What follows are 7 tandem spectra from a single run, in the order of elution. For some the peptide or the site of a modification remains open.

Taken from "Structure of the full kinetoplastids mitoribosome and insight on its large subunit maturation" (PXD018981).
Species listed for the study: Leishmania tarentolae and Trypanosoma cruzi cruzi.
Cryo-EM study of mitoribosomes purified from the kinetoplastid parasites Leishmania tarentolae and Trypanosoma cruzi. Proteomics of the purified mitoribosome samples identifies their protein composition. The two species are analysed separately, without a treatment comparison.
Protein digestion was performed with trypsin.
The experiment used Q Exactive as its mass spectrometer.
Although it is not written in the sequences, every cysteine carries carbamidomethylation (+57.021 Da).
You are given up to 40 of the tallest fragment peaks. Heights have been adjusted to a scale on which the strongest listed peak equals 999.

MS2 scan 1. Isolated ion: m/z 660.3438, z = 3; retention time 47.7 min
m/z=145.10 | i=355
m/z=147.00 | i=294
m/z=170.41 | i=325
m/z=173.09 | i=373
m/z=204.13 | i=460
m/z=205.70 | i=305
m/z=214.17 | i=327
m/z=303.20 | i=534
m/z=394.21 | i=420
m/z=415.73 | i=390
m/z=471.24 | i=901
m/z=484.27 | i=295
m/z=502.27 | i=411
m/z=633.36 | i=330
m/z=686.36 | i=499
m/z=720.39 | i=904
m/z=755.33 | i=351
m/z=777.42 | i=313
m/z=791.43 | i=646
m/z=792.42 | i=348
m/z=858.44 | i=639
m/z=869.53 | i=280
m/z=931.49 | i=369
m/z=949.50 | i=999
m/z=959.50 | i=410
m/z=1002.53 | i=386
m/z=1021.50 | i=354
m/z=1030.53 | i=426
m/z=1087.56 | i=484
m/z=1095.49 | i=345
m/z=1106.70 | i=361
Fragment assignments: none made
Proposed peptides: none found

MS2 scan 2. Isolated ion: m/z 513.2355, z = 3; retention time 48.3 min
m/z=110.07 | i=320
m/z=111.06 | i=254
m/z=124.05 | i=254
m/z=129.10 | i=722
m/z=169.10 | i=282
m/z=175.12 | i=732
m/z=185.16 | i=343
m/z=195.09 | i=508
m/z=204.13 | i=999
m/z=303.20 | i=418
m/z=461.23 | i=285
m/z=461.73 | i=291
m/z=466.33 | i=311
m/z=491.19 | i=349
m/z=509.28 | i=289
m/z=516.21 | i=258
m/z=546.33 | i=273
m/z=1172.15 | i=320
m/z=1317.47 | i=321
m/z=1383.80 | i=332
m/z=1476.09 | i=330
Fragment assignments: none made
Proposed peptides: no peptide assigned

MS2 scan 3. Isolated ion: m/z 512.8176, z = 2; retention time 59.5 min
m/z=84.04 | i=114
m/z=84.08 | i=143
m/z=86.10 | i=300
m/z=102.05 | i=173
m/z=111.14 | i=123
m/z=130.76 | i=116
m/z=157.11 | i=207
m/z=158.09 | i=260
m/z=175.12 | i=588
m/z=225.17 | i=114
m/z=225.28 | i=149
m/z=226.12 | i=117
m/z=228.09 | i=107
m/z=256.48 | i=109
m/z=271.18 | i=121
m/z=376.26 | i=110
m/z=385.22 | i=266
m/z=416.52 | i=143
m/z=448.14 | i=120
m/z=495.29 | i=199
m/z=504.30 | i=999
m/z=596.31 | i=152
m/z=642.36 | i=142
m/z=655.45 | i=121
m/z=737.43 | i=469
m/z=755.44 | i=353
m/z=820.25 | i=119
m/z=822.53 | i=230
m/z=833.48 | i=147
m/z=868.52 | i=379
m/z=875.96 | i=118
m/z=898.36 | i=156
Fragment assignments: 175.12 y1, 642.36 y5, 755.44 y6, 868.52 y7, 737.43 b6, 157.11 y1-H2O, 158.09 y1-NH3, 271.18 y2-NH3, 495.29 b4-NH3, 833.48 b7-NH3, 504.30 parent-NH3++, 226.12 PQ internal, 84.04 Imm-E-H2O, 86.10 Imm-L/I, 102.05 Imm-E
Proposed peptides: {"RLLEPQLR": "95%"}

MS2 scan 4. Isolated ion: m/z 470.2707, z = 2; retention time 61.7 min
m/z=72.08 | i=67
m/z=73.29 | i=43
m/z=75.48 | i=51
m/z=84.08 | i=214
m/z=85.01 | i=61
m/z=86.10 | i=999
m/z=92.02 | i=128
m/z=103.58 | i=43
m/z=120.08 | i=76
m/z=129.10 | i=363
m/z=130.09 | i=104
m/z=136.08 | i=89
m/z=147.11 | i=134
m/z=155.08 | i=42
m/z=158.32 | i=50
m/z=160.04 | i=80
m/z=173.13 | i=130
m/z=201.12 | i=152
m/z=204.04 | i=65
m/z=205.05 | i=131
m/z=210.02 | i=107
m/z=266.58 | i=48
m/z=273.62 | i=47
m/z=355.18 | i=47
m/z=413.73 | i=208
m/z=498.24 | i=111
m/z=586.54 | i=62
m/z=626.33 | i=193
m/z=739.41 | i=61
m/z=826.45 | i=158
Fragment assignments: 147.11 y1, 498.24 y4, 626.33 y5, 826.45 y7, 413.73 y7++, 201.12 b2, 129.10 y1-H2O, 130.09 y1-NH3, 173.13 a2, 84.08 Imm-K-NH3, 86.10 Imm-L/I, 136.08 Imm-Y
Proposed peptides: {"ISLKGMYK": "95%"}

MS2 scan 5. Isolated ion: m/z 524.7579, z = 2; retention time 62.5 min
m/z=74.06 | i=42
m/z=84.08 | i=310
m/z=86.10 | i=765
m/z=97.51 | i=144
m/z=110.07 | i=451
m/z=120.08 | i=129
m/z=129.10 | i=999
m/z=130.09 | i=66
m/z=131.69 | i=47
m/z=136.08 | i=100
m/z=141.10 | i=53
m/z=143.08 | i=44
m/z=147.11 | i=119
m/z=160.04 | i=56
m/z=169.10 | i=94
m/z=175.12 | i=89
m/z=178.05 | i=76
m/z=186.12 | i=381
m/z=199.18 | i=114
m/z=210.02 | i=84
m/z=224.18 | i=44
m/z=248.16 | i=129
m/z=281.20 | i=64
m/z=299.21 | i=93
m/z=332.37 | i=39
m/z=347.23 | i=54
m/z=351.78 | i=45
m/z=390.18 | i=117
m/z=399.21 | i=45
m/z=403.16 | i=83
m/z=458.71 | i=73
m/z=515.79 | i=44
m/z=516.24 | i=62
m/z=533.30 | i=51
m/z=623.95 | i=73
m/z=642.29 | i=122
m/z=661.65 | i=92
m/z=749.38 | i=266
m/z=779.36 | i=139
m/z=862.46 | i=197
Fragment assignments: none made
Proposed peptides: no reliable match
Some peaks fit a peptide that may have been co-isolated: GKISEWVTK, charge 2, m/z 524.29; its peaks: 147.11 y1, 186.12 b2, 248.16 y2, 299.21 b3, 347.23 y3, 533.30 y4, 749.38 y6, 862.46 y7

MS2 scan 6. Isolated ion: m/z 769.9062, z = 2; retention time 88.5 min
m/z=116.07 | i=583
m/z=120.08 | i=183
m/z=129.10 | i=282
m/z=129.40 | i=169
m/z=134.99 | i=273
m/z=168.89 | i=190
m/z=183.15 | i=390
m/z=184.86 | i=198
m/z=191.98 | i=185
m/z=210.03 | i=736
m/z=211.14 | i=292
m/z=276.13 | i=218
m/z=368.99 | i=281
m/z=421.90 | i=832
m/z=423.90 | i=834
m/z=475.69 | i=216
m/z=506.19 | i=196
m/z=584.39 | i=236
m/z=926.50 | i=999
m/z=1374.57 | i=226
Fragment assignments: none made
Proposed peptides: not identified

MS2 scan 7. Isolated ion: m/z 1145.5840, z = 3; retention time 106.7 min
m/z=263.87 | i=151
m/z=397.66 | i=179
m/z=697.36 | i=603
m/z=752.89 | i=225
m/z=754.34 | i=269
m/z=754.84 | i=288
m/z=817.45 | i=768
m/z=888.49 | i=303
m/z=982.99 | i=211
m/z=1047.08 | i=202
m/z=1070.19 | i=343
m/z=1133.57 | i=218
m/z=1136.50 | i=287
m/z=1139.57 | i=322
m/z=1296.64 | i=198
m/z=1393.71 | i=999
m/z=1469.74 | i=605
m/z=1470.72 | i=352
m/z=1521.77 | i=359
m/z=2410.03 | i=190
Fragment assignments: none made
Proposed peptides: no reliable match